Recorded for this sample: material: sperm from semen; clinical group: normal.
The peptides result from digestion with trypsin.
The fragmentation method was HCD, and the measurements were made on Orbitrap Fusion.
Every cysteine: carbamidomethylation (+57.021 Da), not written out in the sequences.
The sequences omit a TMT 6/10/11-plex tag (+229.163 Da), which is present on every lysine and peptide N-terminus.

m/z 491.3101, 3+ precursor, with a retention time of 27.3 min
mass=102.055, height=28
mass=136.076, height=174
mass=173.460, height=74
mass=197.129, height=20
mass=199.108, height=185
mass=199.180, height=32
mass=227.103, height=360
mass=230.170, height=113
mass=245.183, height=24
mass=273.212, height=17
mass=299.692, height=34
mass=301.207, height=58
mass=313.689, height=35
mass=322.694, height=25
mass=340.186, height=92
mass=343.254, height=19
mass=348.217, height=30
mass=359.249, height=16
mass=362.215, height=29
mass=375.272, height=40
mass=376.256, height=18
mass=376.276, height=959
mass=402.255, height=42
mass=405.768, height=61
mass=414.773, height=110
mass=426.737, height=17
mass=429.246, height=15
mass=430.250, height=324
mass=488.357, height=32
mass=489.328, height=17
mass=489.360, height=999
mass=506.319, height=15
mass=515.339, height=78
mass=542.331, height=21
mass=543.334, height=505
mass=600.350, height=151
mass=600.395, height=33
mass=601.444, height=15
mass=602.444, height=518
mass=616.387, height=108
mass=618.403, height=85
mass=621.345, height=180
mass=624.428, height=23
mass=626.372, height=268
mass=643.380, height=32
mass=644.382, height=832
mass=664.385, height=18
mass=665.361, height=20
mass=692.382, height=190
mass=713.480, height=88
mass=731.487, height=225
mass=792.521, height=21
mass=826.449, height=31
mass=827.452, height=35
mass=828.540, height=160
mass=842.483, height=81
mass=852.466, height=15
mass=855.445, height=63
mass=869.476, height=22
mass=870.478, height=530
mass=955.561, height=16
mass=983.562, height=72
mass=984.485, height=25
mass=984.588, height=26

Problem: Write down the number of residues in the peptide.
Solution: Length: 9 residues.

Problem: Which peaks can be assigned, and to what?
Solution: y1 +K = 376.276, y2 +L = 489.360, y2++ = 245.183, y3 +L = 602.444, y4 +E = 731.487, y5 +P = 828.540, y5++ = 414.773, b1 +A = 301.207, b2 +E = 430.250, b3 +L = 543.334, b4 +T = 644.382, b6 +PE = 870.478, b7 +L = 983.562, y1-NH3 = 359.249, y4-H2O = 713.480, y5-H2O++ = 405.768, b4-H2O = 626.372, b6-H2O = 852.466, a1 = 273.212, a2 = 402.255, a3 = 515.339, a4 = 616.387, a6 = 842.483, a7 = 955.561, int TP = 199.108, int PE = 227.103, int PEL = 340.186, E immonium = 102.055, tag ion = 230.170

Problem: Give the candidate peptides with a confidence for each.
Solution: AELTPELLK
Assignment confidence: 99%
Other candidates: none close
Likely interfering peptide: LYDAYELK, charge 3, m/z 491.62; its peaks: b2 = 506.319, y3 = 618.403, b3 = 621.345, b4 = 692.382, b5 = 855.445, b6 = 984.485